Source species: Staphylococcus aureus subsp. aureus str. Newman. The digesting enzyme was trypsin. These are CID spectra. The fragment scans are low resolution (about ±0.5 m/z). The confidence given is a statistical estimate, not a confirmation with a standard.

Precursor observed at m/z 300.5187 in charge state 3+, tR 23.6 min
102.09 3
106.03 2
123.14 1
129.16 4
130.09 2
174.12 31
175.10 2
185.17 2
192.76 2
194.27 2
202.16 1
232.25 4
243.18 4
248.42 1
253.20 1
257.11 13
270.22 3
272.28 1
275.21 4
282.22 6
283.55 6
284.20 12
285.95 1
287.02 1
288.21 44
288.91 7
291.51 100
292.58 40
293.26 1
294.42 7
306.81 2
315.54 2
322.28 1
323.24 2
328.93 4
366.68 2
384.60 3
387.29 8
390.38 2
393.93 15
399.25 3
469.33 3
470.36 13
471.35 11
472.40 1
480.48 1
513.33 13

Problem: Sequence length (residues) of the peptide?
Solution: The peptide is 7 residues long.

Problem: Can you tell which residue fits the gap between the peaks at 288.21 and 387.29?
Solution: With a residue mass of 99.07, valine (V) matches the gap of 99.08.

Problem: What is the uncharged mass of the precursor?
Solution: First m/z − 1.00728, then × 3: 898.534 Da.

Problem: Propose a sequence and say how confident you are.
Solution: IRNEVIR
Confidence in the match: 99%
Also possible: none close

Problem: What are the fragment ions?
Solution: {"257.11": "b4 2+ or y6-H2O 3+", "288.21": "y2", "387.29": "y3", "393.93": "y6 2+", "513.33": "b4"}

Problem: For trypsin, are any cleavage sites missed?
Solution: Uncut after R2; total 1.

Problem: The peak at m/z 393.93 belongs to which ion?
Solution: At m/z 393.93: y6 2+, corresponding to the last 6 residues (RNEVIR), charge 2+.